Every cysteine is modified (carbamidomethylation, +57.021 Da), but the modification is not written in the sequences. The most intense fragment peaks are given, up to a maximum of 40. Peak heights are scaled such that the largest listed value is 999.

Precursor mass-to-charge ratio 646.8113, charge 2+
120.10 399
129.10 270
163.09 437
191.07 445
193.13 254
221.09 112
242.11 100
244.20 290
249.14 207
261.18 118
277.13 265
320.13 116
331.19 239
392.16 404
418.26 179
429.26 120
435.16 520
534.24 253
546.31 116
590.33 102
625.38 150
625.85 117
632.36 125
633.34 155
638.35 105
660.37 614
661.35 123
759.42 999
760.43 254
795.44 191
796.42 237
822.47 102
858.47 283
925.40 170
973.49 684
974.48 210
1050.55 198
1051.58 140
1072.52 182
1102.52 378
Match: (+43.01)-FEDVVNQSSPK [85%]
Elemental formula: C55H85N15O21
Calculated mass: 1291.6044 Da
Mass error: +2.8 ppm
Explained intensity: 67%
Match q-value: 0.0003
From protein: Nucleolysin TIAR (TIAL1, Q01085)
Residues the ladder does not order: P10-K11
Fragment annotation: 120.10 = Imm-F; 129.10 = y1-H2O; 163.09 = a1; 191.07 = b1; 244.20 = y2; 320.13 = b2; 331.19 = y3; 418.26 = y4; 435.16 = b3; 534.24 = b4; 546.31 = y5; 633.34 = b5; 660.37 = y6; 661.35 = y6 isotope; 759.42 = y7; 760.43 = y7 isotope; 858.47 = y8; 973.49 = y9; 974.48 = y9 isotope; 1102.52 = y10

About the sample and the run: The sample comes from Homo sapiens. Protease used: trypsin. Peptides were fragmented with HCD and the spectra were recorded on Orbitrap Fusion Lumos. Fragment m/z values are accurate only to about 0.5.